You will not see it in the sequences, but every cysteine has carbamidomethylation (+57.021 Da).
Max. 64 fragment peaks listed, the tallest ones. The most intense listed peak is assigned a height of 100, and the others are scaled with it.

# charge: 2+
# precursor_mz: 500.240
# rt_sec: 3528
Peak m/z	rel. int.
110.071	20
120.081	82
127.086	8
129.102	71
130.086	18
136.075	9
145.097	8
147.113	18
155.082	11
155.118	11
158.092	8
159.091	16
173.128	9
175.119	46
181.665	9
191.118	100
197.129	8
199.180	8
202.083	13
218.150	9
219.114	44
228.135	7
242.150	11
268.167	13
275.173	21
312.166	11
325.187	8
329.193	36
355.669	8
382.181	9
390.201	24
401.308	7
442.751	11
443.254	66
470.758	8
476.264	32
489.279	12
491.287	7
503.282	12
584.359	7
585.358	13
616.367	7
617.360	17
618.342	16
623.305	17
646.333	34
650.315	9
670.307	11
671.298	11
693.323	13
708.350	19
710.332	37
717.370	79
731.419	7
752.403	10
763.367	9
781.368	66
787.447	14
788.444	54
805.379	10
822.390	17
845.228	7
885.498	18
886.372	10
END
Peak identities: y1 175.119, y3 329.193, y4 476.264, y5 623.305, y6 710.332, y6++ 355.669, y7 781.368, b2 219.114, b6 671.298, y1-NH3 158.092, y3-NH3 312.166, y6-CH4SO 646.333, y7-CH4SO 717.370, y7-H2O 763.367, y7-H2O++ 382.181, a2 191.118, imm. F 120.081
Peptide: AFASM[Oxidation]FPGR
How sure: 99%
Elemental formula: C45H66N12O12S
Monoisotopic mass: 998.4644 Da
Matched intensity: 47%
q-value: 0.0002
Taxon: Mycobacterium tuberculosis
Observed mass: 998.465 Da
Order not fixed by the main ion series: A1-F2, P7-G8

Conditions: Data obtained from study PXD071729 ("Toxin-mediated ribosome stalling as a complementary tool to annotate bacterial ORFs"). Sample species: Mycobacterium tuberculosis H37Rv. Digestion was done with trypsin. The instrument was Orbitrap Eclipse.